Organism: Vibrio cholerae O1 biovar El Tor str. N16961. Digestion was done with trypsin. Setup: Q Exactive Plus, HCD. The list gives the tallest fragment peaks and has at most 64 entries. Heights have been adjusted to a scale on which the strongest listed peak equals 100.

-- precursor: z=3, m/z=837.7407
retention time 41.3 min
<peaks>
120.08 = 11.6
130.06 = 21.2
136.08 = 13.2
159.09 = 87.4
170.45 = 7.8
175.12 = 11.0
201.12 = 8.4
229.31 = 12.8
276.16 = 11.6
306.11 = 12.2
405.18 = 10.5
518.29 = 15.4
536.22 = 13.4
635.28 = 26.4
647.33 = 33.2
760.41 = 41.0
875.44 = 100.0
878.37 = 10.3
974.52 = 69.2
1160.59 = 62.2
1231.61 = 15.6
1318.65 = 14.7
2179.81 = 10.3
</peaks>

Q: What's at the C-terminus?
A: Arginine, R.

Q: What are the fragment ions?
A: 175.12 = y(1) +R, 276.16 = y(2) +T, 518.29 = y(4) +EI, 647.33 = y(5) +E, 760.41 = y(6) +I, 875.44 = y(7) +D, 974.52 = y(8) +V, 1160.59 = y(9) +W, 1231.61 = y(10) +A, 1318.65 = y(11) +S, 306.11 = b(3) +TGM[Oxidation], 405.18 = b(4) +V, 536.22 = b(5) +M, 635.28 = b(6) +V, 878.37 = b(9) +GGE, 159.09 = immonium W

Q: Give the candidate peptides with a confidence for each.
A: TGM[Oxidation]VMVGGEITTSAWVDIEEITR (confidence 99%)